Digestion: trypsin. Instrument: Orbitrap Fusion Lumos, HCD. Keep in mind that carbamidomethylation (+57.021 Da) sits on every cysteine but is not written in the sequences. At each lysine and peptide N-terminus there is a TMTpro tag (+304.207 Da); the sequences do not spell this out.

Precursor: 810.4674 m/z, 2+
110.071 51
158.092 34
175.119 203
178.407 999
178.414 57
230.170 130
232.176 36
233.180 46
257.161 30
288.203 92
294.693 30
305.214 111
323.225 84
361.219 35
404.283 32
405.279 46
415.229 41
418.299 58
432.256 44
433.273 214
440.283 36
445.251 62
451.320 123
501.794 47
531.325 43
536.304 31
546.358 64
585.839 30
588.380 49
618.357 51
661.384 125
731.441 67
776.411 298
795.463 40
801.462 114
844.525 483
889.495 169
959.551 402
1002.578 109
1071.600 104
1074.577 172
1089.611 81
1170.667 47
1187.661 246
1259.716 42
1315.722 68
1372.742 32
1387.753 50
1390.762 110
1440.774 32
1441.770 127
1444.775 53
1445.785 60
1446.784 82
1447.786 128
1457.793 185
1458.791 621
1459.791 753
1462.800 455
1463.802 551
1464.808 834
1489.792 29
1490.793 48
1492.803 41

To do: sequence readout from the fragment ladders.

The precursor, m/z 810.4674 with charge state 2+, has neutral mass 1618.920 Da.

y series from the C-terminal end, starting value H2O + H+ (19.018):
y1 175.119: +156.101 = R
y3 361.219: +186.100 = possibly S + V
y4 432.256: +71.037 = A
y5 531.325: +99.069 = V
y6 618.357: +87.032 = S
y7 731.441: +113.084 = L/I
y8 844.525: +113.084 = L/I
y9 959.551: +115.026 = D
y10 1074.577: +115.026 = D
y11 1187.661: +113.084 = L/I
Mass difference, last y ion to MH+: 432.27 = Q with the terminal +304.21

b series | from N-terminus | start H+ (1.007):
b1 433.273: +432.266 = Q with the terminal +304.21
b2 546.358: +113.085 = L/I
b3 661.384: +115.026 = D
b4 776.411: +115.027 = D
b5 889.495: +113.084 = L/I
b6 1002.578: +113.083 = L/I
b7 1089.611: +87.033 = S
b9 1259.716: +170.105 = possibly A + V, or G + L/I
Interval from the last b ion to the full peptide (MH+ less H2O): 342.20 = residues left unassigned

What the steps support is QLDDLLSVA[186.100 Da]R; they leave the rest open. L stands for leucine or isoleucine, which have the same mass.

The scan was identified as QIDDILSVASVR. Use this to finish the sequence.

- SV: calculated 186.100, observed 186.100
The peptide's calculated mass is 1618.921 Da.

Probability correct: 99%
Marked peaks: y1 175.119, y3 361.219, y4 432.256, y5 531.325, y6 618.357, y7 731.441, y8 844.525, y9 959.551, y10 1074.577, y11 1187.661, b1 433.273, b2 546.358, b3 661.384, b4 776.411, b5 889.495, b6 1002.578, b7 1089.611, b9 1259.716, y1-NH3 158.092, y2-NH3 257.161, y4-NH3 415.229, b7-H2O 1071.600, b8-H2O 1170.667, a1 405.279, p-H2O^2 801.462, whole tag 305.214